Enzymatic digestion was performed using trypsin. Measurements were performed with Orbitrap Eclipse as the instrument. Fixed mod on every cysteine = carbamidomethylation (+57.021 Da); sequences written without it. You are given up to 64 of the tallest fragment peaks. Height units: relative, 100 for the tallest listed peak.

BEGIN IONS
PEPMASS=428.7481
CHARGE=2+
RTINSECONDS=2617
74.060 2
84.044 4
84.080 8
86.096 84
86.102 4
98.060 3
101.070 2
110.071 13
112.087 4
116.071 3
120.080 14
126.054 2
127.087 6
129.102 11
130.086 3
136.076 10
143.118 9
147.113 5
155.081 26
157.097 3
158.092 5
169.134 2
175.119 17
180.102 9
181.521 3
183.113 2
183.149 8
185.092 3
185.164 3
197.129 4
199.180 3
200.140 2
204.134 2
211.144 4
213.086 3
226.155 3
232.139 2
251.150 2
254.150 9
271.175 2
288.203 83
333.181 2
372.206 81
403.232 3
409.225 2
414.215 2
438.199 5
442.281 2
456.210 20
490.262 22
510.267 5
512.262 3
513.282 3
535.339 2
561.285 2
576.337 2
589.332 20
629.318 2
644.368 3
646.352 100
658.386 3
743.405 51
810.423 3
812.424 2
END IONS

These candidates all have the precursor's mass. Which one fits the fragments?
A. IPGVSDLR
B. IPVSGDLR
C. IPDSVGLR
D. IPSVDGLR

A: IPGVSDLR. b and y ions matched: 9 for A, 7 for B, 7 for C and 7 for D.

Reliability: 99%
Labelled peaks:
  86.10 immonium L/I
  112.09 immonium R-NH3
  127.09 PG-CO internal
  129.10 GV-CO internal
  155.08 PG internal
  157.10 GV internal
  158.09 y1-NH3
  175.12 y1
  183.15 a2
  211.14 b2
  254.15 PGV internal
  271.18 y2-NH3
  288.20 y2
  372.21 y7(2+)
  403.23 y3
  456.21 PGVSD internal
  490.26 y4
  589.33 y5
  646.35 y6
  743.41 y7